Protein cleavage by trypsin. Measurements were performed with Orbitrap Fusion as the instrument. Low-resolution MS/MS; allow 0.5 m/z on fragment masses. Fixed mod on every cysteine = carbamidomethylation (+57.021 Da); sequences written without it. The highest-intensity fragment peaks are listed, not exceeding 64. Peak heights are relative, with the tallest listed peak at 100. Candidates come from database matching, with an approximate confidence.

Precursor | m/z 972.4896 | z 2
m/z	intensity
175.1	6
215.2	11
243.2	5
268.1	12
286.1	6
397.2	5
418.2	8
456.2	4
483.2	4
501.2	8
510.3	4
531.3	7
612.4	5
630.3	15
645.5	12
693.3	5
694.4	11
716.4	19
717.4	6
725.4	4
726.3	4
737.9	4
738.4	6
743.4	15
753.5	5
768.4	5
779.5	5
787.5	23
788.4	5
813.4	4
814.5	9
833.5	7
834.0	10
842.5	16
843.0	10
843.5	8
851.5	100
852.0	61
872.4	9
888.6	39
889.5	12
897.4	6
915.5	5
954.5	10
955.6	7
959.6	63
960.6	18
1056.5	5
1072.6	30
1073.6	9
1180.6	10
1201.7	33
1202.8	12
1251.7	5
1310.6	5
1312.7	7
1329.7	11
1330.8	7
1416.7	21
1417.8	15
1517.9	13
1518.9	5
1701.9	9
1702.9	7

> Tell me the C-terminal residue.
It is arginine (R).

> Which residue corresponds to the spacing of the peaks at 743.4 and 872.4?
The interval measures 129.0 and matches glutamate (E), residue mass 129.0.

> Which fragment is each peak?
175.1 is y_1+; 215.2 is a_2+; 243.2 is b_2+; 418.2 is y_3+; 510.3 is b_5-H2O+; 531.3 is y_4+; 645.5 is y_5+; 716.4 is y_6+; 717.4 is y_6+ M+1; 725.4 is b_7-H2O+; 743.4 is b_7+; 787.5 is y_7+; 788.4 is y_7+ M+1; 842.5 is y_16-H2O++; 851.5 is y_16++; 872.4 is b_8+; 888.6 is y_8+; 889.5 is y_8+ M+1; 959.6 is y_9+; 960.6 is y_9+ M+1; 1056.5 is b_10+; 1072.6 is y_10+; 1073.6 is y_10+ M+1; 1201.7 is y_11+; 1202.8 is y_11+ M+1; 1312.7 is y_12-NH3+; 1329.7 is y_12+; 1330.8 is y_12+ M+1; 1416.7 is y_13+; 1417.8 is y_13+ M+1; 1517.9 is y_14+; 1518.9 is y_14+ M+1; 1701.9 is y_16+; 1702.9 is y_16+ M+1

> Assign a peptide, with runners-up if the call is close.
LEPSTSQEIATAANLNER (confidence 99%)

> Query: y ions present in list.
y1, y3, y4, y5, y6, y7, y8, y9, y10, y11, y12, y13, y14 and y16.

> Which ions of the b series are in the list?
b2, b7, b8 and b10.